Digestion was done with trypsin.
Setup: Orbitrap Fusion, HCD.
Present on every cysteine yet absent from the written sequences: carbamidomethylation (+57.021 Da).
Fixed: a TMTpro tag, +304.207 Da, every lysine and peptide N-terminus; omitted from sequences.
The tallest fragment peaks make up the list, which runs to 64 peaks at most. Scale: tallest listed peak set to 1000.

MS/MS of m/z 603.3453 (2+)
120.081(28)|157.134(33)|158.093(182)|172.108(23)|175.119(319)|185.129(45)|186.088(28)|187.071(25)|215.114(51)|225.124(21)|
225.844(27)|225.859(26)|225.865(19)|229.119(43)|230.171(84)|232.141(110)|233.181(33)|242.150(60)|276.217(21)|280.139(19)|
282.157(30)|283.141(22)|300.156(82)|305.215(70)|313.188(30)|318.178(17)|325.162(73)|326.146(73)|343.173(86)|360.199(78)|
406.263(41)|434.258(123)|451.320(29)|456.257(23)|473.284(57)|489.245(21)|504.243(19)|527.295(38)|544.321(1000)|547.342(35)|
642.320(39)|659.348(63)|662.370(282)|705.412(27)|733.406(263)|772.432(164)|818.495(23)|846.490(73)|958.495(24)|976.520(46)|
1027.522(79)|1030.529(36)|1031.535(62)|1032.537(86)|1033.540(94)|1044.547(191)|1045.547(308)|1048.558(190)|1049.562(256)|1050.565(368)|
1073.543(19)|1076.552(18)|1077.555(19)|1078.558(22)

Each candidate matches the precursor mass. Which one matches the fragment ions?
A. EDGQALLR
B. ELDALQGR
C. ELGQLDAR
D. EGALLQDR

Result: B, ELDALQGR. Matching b and y ions: 3 for A, 12 for B, 5 for C and 3 for D.

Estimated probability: 99%
Peak assignments: 157.13 AL-CO internal, 158.09 y1-NH3, 175.12 y1, 185.13 AL internal, 186.09 QG internal, 187.07 DA internal, 215.11 y2-NH3, 229.12 LD internal, 232.14 y2, 242.15 LQ internal, 300.16 LDA internal, 305.22 cleaved tag, 313.19 ALQ internal, 343.17 y3-NH3, 360.20 y3, 406.26 a1, 434.26 b1, 456.26 y4-NH3, 473.28 y4, 527.30 y5-NH3, 544.32 y5, 547.34 b2, 642.32 y6-NH3, 659.35 y6, 662.37 b3, 705.41 a4, 733.41 b4, 772.43 y7, 818.50 a5, 846.49 b5